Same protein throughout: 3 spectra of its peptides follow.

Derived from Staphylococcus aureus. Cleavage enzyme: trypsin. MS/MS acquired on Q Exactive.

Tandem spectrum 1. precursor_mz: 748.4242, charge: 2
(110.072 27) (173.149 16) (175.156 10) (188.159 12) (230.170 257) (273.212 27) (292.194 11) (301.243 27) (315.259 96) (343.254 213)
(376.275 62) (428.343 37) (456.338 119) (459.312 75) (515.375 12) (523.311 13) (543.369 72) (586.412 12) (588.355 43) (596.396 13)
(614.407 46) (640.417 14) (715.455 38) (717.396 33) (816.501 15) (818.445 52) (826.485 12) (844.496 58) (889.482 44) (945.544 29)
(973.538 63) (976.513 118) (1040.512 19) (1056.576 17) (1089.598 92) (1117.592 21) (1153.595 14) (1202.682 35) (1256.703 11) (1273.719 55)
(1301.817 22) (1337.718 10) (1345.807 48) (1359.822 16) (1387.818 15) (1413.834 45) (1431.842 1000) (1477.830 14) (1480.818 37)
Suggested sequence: (tmt)-LISATEEM(ox)K(tmt)
Est. probability: 0.99
Not ruled out: none close
Assigned peaks: 230.170 is tag ion | 315.259 is a1 | 343.254 is b1 | 376.275 is y1 | 428.343 is a2 | 456.338 is b2 | 459.312 is y2-64 | 515.375 is a3 | 523.311 is y2 | 543.369 is b3 | 586.412 is a4 | 588.355 is y3-64 | 596.396 is b4-18 | 614.407 is b4 | 715.455 is b5 | 717.396 is y4-64 | 816.501 is a6 | 818.445 is y5-64 | 826.485 is b6-18 | 844.496 is b6 | 889.482 is y6-64 | 945.544 is a7 | 973.538 is b7 | 976.513 is y7-64 | 1040.512 is y7 | 1056.576 is b8-64 | 1089.598 is y8-64 | 1153.595 is y8

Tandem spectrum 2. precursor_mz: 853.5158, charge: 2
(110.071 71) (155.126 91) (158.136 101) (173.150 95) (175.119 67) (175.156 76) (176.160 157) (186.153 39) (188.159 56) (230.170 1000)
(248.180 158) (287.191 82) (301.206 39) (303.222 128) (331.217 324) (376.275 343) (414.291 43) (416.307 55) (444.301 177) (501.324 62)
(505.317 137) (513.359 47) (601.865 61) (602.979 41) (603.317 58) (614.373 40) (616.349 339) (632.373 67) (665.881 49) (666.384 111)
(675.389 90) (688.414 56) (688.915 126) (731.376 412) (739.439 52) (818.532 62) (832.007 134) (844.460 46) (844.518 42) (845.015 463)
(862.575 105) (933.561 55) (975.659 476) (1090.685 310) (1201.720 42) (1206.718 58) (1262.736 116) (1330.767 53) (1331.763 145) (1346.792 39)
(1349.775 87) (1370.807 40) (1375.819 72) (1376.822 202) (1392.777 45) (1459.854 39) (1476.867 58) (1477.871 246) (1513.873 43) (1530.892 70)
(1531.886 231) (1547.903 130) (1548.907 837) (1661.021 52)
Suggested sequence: (tmt)-TLGDDIK(tmt)EK(tmt)
Est. probability: 0.99
Not ruled out: none close
Assigned peaks: 230.170 is tag ion | 303.222 is a1 | 331.217 is b1 | 376.275 is y1 | 416.307 is a2 | 444.301 is b2 | 501.324 is b3 | 505.317 is y2 | 616.349 is b4 | 665.881 is b8^2 | 688.414 is y8^2 | 731.376 is b5 | 844.460 is b6 | 844.518 is parent-18^2 | 862.575 is y3 | 975.659 is y4 | 1090.685 is y5 | 1201.720 is b7 | 1262.736 is y7 | 1330.767 is b8 | 1375.819 is y8

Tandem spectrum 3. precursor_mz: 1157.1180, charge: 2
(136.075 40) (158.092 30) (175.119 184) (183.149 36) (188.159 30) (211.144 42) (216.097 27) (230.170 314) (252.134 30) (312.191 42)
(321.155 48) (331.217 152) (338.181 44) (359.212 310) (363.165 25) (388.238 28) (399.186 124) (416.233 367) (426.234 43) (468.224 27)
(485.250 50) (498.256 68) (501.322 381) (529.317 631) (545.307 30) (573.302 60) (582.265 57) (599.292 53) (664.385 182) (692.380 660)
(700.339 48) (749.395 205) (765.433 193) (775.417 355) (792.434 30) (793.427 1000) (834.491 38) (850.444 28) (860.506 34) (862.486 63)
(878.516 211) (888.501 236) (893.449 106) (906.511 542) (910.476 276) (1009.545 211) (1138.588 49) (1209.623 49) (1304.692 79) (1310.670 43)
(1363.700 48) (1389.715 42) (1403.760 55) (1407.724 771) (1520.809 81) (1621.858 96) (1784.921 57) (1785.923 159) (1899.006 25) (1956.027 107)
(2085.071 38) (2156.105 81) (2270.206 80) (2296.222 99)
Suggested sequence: (tmt)-EGLYTIPTAEVPLTNFYR
Est. probability: 0.99
Not ruled out: none close
Assigned peaks: 136.075 is imm(Y) | 158.092 is y1-17 | 175.119 is y1 | 183.149 is internal-IP-28 | 211.144 is internal-IP | 216.097 is internal-TN | 230.170 is tag ion | 312.191 is internal-TIP | 321.155 is y2-17 | 331.217 is a1 | 338.181 is y2 | 359.212 is b1 | 363.165 is internal-TNF | 388.238 is a2 | 399.186 is internal-PTAE | 416.233 is b2 | 426.234 is internal-PLTN | 468.224 is y3-17 | 485.250 is y3 | 498.256 is internal-PTAEV | 501.322 is a3 | 529.317 is b3 | 573.302 is internal-PLTNF | 582.265 is y4-17 | 599.292 is y4 | 664.385 is a4 | 692.380 is b4 | 700.339 is y5 | 765.433 is a5 | 775.417 is b5-18 | 793.427 is b5 | 878.516 is a6 | 888.501 is b6-18 | 893.449 is y7-17 | 906.511 is b6 | 910.476 is y7 | 1009.545 is y8 | 1138.588 is y9 | 1209.623 is y10 | 1304.692 is b10 | 1310.670 is y11 | 1389.715 is y12-18 | 1403.760 is b11 | 1407.724 is y12 | 1520.809 is y13 | 1621.858 is y14 | 1784.921 is y15

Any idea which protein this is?
Serine--tRNA ligase (serS, P61083).

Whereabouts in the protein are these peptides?
LISATEEMK (41-49), TLGDDIKEK (78-86), EGLYTIPTAEVPLTNFYR (224-241).

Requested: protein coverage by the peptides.
A total of 36 of 428 residues (8%).